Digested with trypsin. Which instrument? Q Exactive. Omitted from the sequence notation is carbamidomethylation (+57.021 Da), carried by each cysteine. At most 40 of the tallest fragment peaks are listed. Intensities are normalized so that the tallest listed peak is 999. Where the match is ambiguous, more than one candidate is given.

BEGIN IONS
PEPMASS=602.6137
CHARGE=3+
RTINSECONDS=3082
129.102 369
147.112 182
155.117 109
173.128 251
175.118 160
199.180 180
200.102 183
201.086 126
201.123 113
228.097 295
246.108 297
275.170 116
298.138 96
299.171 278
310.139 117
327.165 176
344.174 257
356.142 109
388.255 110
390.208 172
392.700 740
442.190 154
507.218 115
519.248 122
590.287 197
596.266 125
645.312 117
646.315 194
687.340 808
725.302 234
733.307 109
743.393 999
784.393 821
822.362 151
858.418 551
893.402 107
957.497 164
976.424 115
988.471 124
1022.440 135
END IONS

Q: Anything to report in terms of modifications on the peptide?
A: The answer is yes: deamidation on N6.

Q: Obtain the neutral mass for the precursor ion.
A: It is 1804.819 Da, since (m/z − 1.00728) × 3 gives that value.

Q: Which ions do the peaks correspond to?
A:
175.118 y1+ +R
390.208 y4+ +AGS
519.248 y5+ +E
590.287 y6+ +A
687.340 y7+ +P
344.174 y7++
784.393 y8+ +P
392.700 y8++
298.138 b3+ +EPA
822.362 b9+
893.402 b10+ +A
1022.440 b11+ +E
733.307 b8-H2O+
310.139 internal-PPN(deam)

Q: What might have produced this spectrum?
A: EPAPPN(deam)GSAAEPPAEAGSR
Posterior probability: 0.90

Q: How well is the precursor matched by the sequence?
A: The calculated m/z comes out at 602.6149, for an error of -1.9 ppm.

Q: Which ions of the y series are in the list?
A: y1, y4, y5, y6, y7 and y8.

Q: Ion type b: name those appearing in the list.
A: b3, b9, b10 and b11.